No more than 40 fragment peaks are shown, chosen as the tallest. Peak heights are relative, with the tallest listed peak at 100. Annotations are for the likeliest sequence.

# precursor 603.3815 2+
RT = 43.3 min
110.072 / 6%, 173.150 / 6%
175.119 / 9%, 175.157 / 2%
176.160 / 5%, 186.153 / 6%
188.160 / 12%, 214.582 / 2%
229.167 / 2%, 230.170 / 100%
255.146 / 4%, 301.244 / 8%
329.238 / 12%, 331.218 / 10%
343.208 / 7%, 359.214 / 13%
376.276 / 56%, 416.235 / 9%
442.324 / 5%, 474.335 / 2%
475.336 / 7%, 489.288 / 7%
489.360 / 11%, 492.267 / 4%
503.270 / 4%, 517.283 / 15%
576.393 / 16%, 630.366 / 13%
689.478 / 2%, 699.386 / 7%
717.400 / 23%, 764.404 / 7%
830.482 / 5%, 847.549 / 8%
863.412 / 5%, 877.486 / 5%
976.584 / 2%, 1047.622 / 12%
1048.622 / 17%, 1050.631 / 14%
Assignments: 376.28 [y1+ +K[TMT6plex]]; 489.36 [y2+ +I]; 576.39 [y3+ +S]; 689.48 [y4+ +L]; 847.55 [y6+ +GT]; 359.21 [b1+ +[TMT6plex]-E]; 416.24 [b2+ +G]; 517.28 [b3+ +T]; 630.37 [b4+ +L]; 717.40 [b5+ +S]; 830.48 [b6+ +I]; 699.39 [b5-H2O+]; 331.22 [a1+]; 489.29 [a3+]; 230.17 [intact tag]
Putative IDs:
  [TMT6plex]-EGTLSIK[TMT6plex] (firm, 99%)
Mods: a TMT 6/10/11-plex tag on the N-terminus and a TMT 6/10/11-plex tag on K7; Theoretical neutral mass: 1204.7433 Da; Error: +4.3 ppm; Neutral mass: 1204.748 Da

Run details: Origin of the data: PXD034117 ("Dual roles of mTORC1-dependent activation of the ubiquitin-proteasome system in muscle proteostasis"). The sample was sourced from Mus musculus. Conditions of this sample: material: skeletal muscle. Enzyme: trypsin. Instrument: Q Exactive HF.